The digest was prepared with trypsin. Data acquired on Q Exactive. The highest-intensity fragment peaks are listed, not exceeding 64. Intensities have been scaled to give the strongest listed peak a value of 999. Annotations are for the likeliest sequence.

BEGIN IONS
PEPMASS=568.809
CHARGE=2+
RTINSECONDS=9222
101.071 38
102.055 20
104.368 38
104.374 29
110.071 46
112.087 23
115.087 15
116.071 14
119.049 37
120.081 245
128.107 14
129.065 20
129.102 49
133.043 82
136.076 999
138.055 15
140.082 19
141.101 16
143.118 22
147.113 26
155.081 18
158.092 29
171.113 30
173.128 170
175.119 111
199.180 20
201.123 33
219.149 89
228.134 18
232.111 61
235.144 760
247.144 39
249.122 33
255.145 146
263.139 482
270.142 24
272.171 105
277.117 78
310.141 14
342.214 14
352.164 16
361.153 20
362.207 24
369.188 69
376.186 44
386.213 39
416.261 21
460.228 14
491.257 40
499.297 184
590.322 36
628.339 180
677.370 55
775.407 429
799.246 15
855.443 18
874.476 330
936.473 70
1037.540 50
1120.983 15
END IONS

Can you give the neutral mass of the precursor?
1135.603 Da, calculated as (m/z − 1.00728) × 2.

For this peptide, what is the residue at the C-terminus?
Arginine [R].

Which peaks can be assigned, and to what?
175.12 is y1, 272.17 is y2, 386.21 is y3, 499.30 is y4, 628.34 is y5, 775.41 is y6, 874.48 is y7, 1037.54 is y8, 263.14 is b2, 362.21 is b3, 158.09 is y1-NH3, 255.15 is y2-NH3, 369.19 is y3-NH3, 235.14 is a2, 219.15 is VF-CO internal, 228.13 is IN internal, 247.14 is VF internal, 249.12 is FE-CO internal, 277.12 is FE internal, 376.19 is VFE internal, 102.06 is immonium E, 112.09 is immonium R-NH3, 120.08 is immonium F, 136.08 is immonium Y

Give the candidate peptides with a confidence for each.
VYVFEINPR
Confidence: very high, 99%
Competing matches: -

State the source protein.
ATP-grasp domain-containing protein (BB0126, A0A0H3LHL9), residues 291 to 299.

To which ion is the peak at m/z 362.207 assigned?
The peak at m/z 362.207 is assigned to b3, which represents the first 3 residues (VYV), charge 1+.

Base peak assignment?
The ion at m/z 136.076 is immonium Y, corresponding to the immonium ion of tyrosine.